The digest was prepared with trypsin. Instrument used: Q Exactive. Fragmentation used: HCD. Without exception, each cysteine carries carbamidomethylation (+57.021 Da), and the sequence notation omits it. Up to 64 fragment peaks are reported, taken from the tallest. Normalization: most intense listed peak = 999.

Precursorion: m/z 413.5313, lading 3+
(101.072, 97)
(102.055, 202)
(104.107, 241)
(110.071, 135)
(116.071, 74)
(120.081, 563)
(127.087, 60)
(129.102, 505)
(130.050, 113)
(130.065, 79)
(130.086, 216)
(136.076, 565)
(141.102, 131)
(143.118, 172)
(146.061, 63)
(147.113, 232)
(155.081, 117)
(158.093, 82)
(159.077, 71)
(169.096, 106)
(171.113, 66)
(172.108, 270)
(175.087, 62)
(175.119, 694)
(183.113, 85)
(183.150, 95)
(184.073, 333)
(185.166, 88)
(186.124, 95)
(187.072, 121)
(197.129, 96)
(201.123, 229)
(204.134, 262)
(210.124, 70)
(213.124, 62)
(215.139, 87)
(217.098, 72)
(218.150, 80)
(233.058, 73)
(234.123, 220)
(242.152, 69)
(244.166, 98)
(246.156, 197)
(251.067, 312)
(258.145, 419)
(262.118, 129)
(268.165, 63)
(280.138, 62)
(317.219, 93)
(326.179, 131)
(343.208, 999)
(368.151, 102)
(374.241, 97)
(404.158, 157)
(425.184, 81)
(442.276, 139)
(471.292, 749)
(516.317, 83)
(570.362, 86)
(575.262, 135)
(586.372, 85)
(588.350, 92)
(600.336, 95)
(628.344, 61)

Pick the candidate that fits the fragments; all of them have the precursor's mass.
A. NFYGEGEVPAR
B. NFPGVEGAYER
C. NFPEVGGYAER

Option: A; peptide: NFYGEGEVPAR. Matches (b and y ions) = 8 for A, 2 for B and 2 for C.

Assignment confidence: 0.99
Marked peaks:
ion	m/z
y1	175.119
y2	246.156
y3	343.208
y3^2+	172.108
y4	442.276
y6	628.344
b2	262.118
b3	425.184
y1-17	158.093
y3-17	326.179
a2	234.123
int. VPA	268.165
E immonium	102.055
F immonium	120.081
Y immonium	136.076